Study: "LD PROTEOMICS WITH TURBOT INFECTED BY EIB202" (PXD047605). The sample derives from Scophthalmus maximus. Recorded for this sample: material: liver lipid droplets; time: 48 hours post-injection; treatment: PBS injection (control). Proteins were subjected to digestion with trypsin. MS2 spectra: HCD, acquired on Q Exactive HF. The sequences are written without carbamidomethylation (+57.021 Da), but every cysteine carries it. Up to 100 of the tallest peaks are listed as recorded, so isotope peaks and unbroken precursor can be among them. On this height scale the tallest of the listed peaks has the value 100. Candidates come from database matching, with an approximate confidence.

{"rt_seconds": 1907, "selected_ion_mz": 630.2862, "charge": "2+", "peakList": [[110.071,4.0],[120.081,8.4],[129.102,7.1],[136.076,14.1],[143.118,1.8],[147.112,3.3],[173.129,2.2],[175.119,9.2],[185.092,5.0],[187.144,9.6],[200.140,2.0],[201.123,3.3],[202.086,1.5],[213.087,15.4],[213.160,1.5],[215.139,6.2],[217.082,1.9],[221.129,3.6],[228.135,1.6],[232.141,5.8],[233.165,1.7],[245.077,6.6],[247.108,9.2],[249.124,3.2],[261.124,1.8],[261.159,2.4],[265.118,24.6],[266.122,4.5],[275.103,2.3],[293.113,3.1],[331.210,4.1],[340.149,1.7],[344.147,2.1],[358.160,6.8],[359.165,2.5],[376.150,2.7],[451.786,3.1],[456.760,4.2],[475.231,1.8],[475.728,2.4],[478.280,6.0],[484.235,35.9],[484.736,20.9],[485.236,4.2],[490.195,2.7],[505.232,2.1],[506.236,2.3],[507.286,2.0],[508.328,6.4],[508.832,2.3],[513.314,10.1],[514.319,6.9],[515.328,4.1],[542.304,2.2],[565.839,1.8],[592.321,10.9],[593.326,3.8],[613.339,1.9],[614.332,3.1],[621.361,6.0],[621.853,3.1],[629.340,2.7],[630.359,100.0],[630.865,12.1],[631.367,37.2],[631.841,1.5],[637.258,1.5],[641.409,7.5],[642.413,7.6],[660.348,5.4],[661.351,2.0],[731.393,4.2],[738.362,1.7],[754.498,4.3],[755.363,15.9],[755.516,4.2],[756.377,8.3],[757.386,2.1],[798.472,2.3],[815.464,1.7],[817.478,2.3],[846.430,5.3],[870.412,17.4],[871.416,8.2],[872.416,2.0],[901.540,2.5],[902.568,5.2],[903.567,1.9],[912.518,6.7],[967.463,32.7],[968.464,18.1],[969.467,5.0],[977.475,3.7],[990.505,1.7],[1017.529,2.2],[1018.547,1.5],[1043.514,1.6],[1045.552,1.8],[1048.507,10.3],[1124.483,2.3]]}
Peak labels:
- F immonium, 120.081
- Y immonium, 136.076
- y(1), 175.119
- y(2), 232.141
- a(2), 265.118
- a(2) M+1, 266.122
- b(2)-H2O, 275.103
- b(2), 293.113
- y(3), 331.210
- int. YPD, 376.150
- y(8)-H2O++, 475.231
- y(4), 478.280
- y(8)++, 484.235
- y(8)++ M+1, 484.736
- y(8)++ M+2, 485.236
- int. PDYN, 490.195
- y(5), 592.321
- y(5) M+1, 593.326
- int. PDYNF, 637.258
- y(6)-NH3, 738.362
- y(7), 870.412
- y(7) M+1, 871.416
- y(7) M+2, 872.416
- y(8), 967.463
- y(8) M+1, 968.464
- y(8) M+2, 969.467
Call: EYPDYNFVGR 99%
Molecular formula: C58H78N14O18
Explained intensity: 36%
Backbone bonds with an ion: 7 of 9
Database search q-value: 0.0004
Neutral mass: 1258.558 Da
Order not shown by the fragments: E1-Y2, D4-Y5